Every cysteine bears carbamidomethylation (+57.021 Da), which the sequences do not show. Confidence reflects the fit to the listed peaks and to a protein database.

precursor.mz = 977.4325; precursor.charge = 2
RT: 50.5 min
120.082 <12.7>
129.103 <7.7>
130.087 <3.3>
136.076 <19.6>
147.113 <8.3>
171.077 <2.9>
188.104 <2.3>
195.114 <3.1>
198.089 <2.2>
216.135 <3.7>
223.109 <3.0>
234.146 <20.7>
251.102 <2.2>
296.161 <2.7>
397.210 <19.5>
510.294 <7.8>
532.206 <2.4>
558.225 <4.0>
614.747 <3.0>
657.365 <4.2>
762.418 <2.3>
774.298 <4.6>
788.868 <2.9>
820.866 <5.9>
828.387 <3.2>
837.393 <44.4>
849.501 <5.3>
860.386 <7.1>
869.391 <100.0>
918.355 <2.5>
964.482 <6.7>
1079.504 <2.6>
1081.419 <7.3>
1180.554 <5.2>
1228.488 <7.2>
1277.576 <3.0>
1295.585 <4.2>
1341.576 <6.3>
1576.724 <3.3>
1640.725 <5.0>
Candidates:
1) N[Deamidated]TPPTM[Oxidation]DTDGSYFLYSK	0.80
2) NTPPTM[Oxidation]DTDGSYFLYSK with an M+1 precursor	0.10
3) N[Deamidated]TPP[Oxidation]TMDTDGSYFLYSK	0.05
Observed mass: 1952.850 Da
Annotation, taking the likeliest candidate: y1 (147.113), y2 (234.146), y3 (397.210), y4 (510.294), y5 (657.365), y8 (964.482), y9 (1079.504), y10 (1180.554), y11 (1295.585), y14 (1640.725), y14(2+) (820.866), y15(2+) (869.391), b7 (774.298), y1-H2O (129.103), y1-NH3 (130.087), y2-H2O (216.135), y11-H2O (1277.576), y14-CH4SO (1576.724), y14-CH4SO(2+) (788.868), y15-CH4SO(2+) (837.393), y15-H2O(2+) (860.386), int. PP (195.114), int. SY-CO (223.109), int. SY (251.102), int. TPP (296.161), int. PPTM[Oxidation]D (558.225), immonium F (120.082), immonium Y (136.076)

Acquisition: The sample was sourced from Homo sapiens. For digestion, trypsin was used. Recorded with HCD fragmentation (instrument: Q Exactive).